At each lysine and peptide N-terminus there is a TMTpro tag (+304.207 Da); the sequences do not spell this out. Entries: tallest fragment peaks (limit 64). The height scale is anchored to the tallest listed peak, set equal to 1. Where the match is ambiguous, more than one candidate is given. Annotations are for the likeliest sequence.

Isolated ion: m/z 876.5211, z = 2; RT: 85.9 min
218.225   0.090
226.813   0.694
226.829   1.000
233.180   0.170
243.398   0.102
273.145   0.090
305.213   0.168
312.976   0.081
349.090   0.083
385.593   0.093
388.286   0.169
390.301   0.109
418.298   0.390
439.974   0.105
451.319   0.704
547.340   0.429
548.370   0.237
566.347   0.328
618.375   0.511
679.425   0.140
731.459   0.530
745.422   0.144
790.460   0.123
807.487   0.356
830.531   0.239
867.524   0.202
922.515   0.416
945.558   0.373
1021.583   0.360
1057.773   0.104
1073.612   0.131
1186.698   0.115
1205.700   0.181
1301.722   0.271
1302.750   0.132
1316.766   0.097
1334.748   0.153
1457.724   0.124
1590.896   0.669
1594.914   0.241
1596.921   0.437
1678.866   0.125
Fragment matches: 451.32 y1+; 566.35 y2+; 679.43 y3+; 807.49 y4+; 922.52 y5+; 1021.58 y6+; 1205.70 y8+; 1334.75 y9+; 418.30 b1+; 547.34 b2+; 618.38 b3+; 731.46 b4+; 830.53 b5+; 945.56 b6+; 1073.61 b7+; 1186.70 b8+; 1301.72 b9+; 790.46 y4-NH3+; 390.30 a1+; 867.52 precursor-H2O++; 305.21 cleaved tag
Proposed sequence: LEAIVDQLDK, 0.99
Mods: only the fixed ones
Formula: C66[13C]14H136N14[15N]4O24
Mass error: -2.8 ppm
Backbone bonds with an ion: 9 of 9
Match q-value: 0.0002
Protein match: histidine kinase (cheA, Q6MHS1)
Position in protein: 302-311
Residues whose order the peaks leave open: none

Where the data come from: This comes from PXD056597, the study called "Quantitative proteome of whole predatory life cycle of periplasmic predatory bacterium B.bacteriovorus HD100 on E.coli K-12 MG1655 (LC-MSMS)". Biological source: Bdellovibrio bacteriovorus HD100. Conditions of this sample: strain: HD100 and K-12 MG1655; material: cell pellet; genotype: wild type; medium: Ca/HEPES buffer. The proteins underwent trypsin digestion. Instrument: Orbitrap Fusion Lumos.